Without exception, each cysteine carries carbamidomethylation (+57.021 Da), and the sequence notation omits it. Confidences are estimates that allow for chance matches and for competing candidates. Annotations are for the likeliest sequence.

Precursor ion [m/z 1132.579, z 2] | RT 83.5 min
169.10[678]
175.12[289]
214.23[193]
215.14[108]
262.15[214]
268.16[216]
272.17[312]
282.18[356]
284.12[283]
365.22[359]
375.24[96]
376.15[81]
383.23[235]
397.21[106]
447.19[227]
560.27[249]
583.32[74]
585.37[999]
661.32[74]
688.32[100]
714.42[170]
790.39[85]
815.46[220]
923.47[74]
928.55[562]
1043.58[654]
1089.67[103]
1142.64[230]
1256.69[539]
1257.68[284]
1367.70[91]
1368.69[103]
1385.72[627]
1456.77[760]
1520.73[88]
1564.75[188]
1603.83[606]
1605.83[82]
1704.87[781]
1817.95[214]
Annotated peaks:
175.12 → y1 +R
262.15 → y2 +S
375.24 → y3 +L
585.37 → y5 +PI
714.42 → y6 +E
815.46 → y7 +T
928.55 → y8 +L
1043.58 → y9 +D
1142.64 → y10 +V
1256.69 → y11 +N
1385.72 → y12 +E
1456.77 → y13 +A
1603.83 → y14 +F
1704.87 → y15 +T
1817.95 → y16 +L
376.15 → b3 +YDP
447.19 → b4 +A
560.27 → b5 +L
661.32 → b6 +T
1367.70 → y12-H2O
1368.69 → y12-NH3
790.39 → b7-H2O
169.10 → int(PA)
215.14 → int(LT)
282.18 → int(PAL)
284.12 → int(DPA)
383.23 → int(PALT)
397.21 → int(DPAL)
Peptide: YDPALTFAENVDLTEPILSR, probability 99%
Modified residues: none; Calculated monoisotopic mass: 2263.1372 Da; Explained intensity: 82%; Cleavages seen: 16 of 19; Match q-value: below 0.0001; Neutral mass: 2263.143 Da; Order taken from the database: Y1-P3, P16-I17

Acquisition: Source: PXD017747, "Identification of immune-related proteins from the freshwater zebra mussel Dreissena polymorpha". Organism of origin: Dreissena polymorpha. The digestion used trypsin. Run on Q Exactive HF.